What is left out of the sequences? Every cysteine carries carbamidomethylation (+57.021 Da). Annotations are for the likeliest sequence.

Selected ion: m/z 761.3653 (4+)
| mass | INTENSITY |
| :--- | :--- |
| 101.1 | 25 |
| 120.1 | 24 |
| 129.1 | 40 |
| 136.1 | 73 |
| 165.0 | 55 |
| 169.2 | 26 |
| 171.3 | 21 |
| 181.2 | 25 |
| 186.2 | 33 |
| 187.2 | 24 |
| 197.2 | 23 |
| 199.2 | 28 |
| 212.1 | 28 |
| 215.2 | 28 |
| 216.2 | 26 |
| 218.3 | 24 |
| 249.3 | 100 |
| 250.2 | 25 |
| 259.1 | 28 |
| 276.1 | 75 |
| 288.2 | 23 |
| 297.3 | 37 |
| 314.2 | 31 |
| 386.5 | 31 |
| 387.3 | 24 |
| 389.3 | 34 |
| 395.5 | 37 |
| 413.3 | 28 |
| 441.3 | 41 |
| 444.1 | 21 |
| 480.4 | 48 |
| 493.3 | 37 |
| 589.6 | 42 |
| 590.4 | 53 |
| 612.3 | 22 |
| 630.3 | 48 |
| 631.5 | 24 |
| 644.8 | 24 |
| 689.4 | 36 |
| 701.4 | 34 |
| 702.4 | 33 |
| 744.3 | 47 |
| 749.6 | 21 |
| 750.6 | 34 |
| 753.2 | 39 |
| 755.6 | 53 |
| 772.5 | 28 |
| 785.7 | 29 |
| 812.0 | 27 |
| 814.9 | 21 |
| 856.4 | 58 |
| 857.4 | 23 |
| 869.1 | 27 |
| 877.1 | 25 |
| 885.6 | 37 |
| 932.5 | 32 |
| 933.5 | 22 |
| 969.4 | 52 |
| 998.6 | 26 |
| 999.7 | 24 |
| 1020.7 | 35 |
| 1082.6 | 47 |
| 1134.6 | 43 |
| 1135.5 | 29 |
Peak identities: 129.1 (y1-H2O) | 136.1 (immonium Y) | 218.3 (y2) | 249.3 (a2) | 493.3 (y4) | 590.4 (b5) | 612.3 (y5-H2O) | 630.3 (y5) | 689.4 (b6) | 701.4 (y6) | 753.2 (b14-H2O++) | 772.5 (y7) | 785.7 (y21+++) | 877.1 (y15++) | 885.6 (y8) | 998.6 (y9)
ID: YIQGQVTADVSQMTEQQHLLAAHCDAK
Confidence: highly likely
Molecular formula: C128H204N38O44S2 | Error: -0.5 ppm | Matched intensity: 29% | Backbone bonds with an ion: 10 of 26 | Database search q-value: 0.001 | Residues the ladder does not order: Y1-Q5, T7-Q12, M13-H18, C24-D25, A26-K27

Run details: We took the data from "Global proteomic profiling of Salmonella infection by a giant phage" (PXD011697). The sample was taken from Salmonella phage SPN3US. The sample: material: cells; medium: M9CA medium with glucose. Digested with trypsin. Instrument for these spectra: Orbitrap Fusion Lumos. MS2 resolution: low (0.5 m/z tolerance).